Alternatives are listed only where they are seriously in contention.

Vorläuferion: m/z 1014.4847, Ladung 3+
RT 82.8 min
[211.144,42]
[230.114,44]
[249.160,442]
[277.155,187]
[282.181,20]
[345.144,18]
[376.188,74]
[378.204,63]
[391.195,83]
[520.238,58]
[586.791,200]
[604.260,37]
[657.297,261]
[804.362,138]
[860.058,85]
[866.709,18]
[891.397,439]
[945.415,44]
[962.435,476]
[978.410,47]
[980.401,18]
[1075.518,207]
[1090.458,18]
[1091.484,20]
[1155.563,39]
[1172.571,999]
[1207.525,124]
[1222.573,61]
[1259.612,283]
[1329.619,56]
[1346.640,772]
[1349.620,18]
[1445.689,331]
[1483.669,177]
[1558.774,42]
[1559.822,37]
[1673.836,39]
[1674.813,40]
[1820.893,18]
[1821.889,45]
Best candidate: LYTQDDDEKLFDIVSSPLASFHESER
Certainty: 0.99
Alternative assignments: -
PTMs: none | Elemental formula: C134H201N33O48 | Monoisotopic mass: 3040.4302 Da | Precursor error: +0.7 ppm | Share of listed intensity explained: 85%
Annotated peaks: PL internal 211.144, TQ internal 230.114, a2 249.160, b2 277.155, PLA internal 282.181, TQD internal 345.144, LFD internal 376.188, b3 378.204, y3 391.195, y4 520.238, y10 2+ 586.791, b5-NH3 604.260, y5 657.297, y6 804.362, y7 891.397, y8-NH3 945.415, y8 962.435, y9 1075.518, y10 1172.571, y11 1259.612, y12-NH3 1329.619, y12 1346.640, b12 1483.669, y14 1558.774, y15 1673.836, y16 1820.893

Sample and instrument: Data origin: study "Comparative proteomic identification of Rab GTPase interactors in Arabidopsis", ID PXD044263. The sample derives from Arabidopsis thaliana. The sample: strain: Col-0; material: roots; treatment: naphthyl acetic acid; dose: 5 µM; time: 3 days after treatment (17 days growth); medium: 0.3x Murashige and Skoog, 1% sucrose, liquid; extract: anti-GFP co-immunoprecipitation of crosslinked microsomes. Proteolytic enzyme: trypsin. Run on Q Exactive.